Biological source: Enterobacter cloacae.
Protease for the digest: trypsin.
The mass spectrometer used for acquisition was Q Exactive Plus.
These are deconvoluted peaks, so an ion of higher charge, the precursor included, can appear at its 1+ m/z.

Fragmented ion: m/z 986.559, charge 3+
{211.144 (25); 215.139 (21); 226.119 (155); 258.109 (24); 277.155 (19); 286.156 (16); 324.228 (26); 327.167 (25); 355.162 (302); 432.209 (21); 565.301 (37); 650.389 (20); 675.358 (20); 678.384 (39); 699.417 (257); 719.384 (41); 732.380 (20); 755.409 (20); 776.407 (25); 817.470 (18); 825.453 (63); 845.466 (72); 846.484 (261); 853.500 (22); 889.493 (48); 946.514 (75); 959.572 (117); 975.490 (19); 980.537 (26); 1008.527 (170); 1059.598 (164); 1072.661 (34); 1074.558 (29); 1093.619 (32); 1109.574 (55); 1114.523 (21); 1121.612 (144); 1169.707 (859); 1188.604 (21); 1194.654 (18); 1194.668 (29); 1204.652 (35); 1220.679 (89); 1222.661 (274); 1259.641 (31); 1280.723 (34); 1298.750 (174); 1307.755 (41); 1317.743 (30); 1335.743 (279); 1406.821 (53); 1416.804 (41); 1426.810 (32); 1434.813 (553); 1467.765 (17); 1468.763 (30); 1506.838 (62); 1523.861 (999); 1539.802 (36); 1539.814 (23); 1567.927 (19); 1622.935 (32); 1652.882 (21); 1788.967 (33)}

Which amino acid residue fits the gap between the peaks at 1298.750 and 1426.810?
Measured gap 128.060 versus residue mass 128.059: a match to glutamine (Q).

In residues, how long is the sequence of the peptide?
Peptide length = 27 residues.

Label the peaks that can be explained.
m/z 699.417: y6
m/z 846.484: y7
m/z 959.572: y8
m/z 1072.661: y9
m/z 1169.707: y10
m/z 1298.750: y11
m/z 1426.810: y12
m/z 1523.861: y13
m/z 1622.935: y14
m/z 215.139: b2
m/z 719.384: b7
m/z 776.407: b8
m/z 889.493: b9
m/z 946.514: b10
m/z 1059.598: b11
m/z 1222.661: b12
m/z 1335.743: b13
m/z 1434.813: b14
m/z 1788.967: b17
m/z 1506.838: y13-NH3
m/z 565.301: b6-NH3
m/z 1204.652: b12-H2O
m/z 1317.743: b13-H2O
m/z 1416.804: b14-H2O
m/z 1121.612: b21-NH3++
m/z 1194.668: a12
m/z 1307.755: a13
m/z 1406.821: a14
m/z 211.144: int. PL
m/z 226.119: int. PQ
m/z 258.109: int. QE
m/z 277.155: int. IY
m/z 324.228: int. PLL
m/z 355.162: int. PQE
m/z 678.384: int. PQEPLL

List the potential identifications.
LTPAQAHGLGIYLVPQEPLLFPNLTVR
Reliability: almost certain

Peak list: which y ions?
y6, y7, y8, y9, y10, y11, y12, y13 and y14.

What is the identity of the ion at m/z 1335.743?
That's b13 at m/z 1335.743, in other words the first 13 residues (LTPAQAHGLGIYL), charge 1+.

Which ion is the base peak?
Peak at m/z 1523.861, assigned y13: the last 13 residues (PQEPLLFPNLTVR), charge 1+.